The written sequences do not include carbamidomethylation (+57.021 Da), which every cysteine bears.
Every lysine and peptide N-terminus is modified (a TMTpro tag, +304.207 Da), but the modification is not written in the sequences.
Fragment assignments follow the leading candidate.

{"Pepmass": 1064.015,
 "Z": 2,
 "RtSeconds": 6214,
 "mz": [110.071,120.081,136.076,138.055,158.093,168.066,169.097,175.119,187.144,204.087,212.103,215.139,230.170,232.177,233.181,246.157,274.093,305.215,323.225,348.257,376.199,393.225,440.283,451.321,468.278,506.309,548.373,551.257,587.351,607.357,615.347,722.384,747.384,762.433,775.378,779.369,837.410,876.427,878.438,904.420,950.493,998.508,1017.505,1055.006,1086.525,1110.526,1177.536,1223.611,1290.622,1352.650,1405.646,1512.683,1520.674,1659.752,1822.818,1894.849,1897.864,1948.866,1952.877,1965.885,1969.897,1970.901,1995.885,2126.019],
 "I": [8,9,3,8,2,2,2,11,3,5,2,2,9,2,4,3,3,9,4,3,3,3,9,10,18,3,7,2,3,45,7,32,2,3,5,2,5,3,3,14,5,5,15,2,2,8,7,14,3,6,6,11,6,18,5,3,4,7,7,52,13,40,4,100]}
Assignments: 120.081 is F immonium, 136.076 is Y immonium, 158.093 is y(1)-NH3, 175.119 is y(1), 187.144 is internal-TL-CO, 215.139 is internal-TL, 246.157 is y(2), 305.215 is intact tag, 376.199 is y(3)-NH3, 393.225 is y(3), 440.283 is a(1), 468.278 is b(1), 506.309 is y(4), 587.351 is a(2), 607.357 is y(5), 615.347 is b(2), 722.384 is y(6), 747.384 is a(3), 775.378 is b(3), 837.410 is y(7), 876.427 is a(4), 904.420 is b(4), 950.493 is y(8), 1017.505 is b(5), 1055.006 is prec-H2O²⁺, 1110.526 is y(9), 1177.536 is b(6), 1223.611 is y(10), 1290.622 is b(7), 1352.650 is y(11), 1405.646 is b(8), 1512.683 is y(12), 1520.674 is b(9), 1659.752 is y(13)
Ranking: {"YFCELCLDDTLFAR": "very strong"}
Molecular formula: C89[13C]7H144N20[15N]2O28S2 | Theoretical neutral mass: 2126.0137 Da | Cleavages seen: 13 of 13

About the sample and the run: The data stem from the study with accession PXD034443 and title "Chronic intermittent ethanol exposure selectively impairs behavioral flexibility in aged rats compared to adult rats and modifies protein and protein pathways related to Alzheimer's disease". The sample comes from Rattus norvegicus. Recorded for this sample: material: hippocampus; time: young adult (8 weeks old at start); tmt mix: ethanol gavage and water gavage rats; fraction: 3. For digestion, trypsin was used. The spectra were recorded on Q Exactive HF.